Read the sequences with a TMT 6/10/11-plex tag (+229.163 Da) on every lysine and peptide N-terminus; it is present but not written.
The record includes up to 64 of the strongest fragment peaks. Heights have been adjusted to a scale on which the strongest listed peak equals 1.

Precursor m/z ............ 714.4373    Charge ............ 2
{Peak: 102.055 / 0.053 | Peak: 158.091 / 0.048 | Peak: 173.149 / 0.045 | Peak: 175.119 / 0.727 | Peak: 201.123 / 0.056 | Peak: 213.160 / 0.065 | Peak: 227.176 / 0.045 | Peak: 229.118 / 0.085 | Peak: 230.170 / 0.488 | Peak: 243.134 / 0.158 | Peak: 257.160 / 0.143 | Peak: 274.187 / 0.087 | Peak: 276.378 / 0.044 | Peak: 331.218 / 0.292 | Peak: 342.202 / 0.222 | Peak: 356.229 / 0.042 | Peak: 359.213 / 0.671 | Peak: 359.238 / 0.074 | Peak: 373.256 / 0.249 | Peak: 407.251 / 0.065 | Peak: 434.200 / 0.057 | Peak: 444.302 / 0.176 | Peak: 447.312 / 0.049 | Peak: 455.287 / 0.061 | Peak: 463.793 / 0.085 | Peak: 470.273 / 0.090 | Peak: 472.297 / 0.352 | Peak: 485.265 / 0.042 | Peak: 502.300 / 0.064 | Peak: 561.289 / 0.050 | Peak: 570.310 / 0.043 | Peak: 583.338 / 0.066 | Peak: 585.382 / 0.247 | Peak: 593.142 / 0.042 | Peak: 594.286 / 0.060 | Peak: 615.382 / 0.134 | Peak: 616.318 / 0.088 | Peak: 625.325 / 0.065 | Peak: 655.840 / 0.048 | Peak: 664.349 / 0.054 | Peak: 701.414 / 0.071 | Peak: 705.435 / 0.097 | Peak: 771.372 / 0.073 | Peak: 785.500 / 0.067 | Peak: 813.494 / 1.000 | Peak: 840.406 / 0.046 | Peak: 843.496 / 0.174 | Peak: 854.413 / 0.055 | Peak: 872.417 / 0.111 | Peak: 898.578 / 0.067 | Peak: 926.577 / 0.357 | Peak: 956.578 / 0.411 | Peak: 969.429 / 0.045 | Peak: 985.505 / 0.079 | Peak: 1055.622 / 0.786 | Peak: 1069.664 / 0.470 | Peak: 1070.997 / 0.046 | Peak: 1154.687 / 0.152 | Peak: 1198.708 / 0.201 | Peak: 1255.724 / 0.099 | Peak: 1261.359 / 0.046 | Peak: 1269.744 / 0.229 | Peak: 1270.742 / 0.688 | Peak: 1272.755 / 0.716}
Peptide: EILEVLEVVR
Conf.: confident, 99%
PTMs: only the fixed ones
Molecular formula: C62[13C]4H115N14[15N]O19
Calculated monoisotopic mass: 1426.8598 Da
Precursor error: +0.2 ppm
Intensity explained: 70%
From protein: Kinesin-like protein KIF15 (KIF15, A0A8C0T7E2)
Taxon: Canis lupus
Precursor neutral mass: 1426.860 Da
Order taken from the database: E4-V5
Peak labels: {"102.06": "E immonium", "158.09": "y(1)-NH3", "175.12": "y(1)", "201.12": "EV-CO internal", "213.16": "VL internal", "227.18": "IL internal", "229.12": "EV internal", "230.17": "intact tag", "243.13": "LE internal", "257.16": "y(2)-NH3", "274.19": "y(2)", "331.22": "a(1)", "342.20": "LEV internal", "356.23": "y(3)-NH3", "359.21": "b(1)", "373.26": "y(3)", "444.30": "a(2)", "455.29": "ILEV internal", "470.27": "y(8)-NH3++", "472.30": "b(2)", "502.30": "y(4)", "585.38": "b(3)", "615.38": "y(5)", "705.44": "parent-H2O++", "785.50": "a(5)", "813.49": "b(5)", "843.50": "y(7)", "898.58": "a(6)", "926.58": "b(6)", "956.58": "y(8)", "1055.62": "b(7)", "1069.66": "y(9)", "1154.69": "b(8)"}

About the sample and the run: organism=Canis lupus familiaris. Time-resolved APEX2 proximity proteomics of ZO-1 in MDCK-II cells after a calcium switch, to follow how tight junction composition changes during belt assembly. Samples are compared with the calcium-depleted state (time zero) using TMT10plex labelling. Enzyme: trypsin. The spectra were recorded on Orbitrap Fusion Lumos.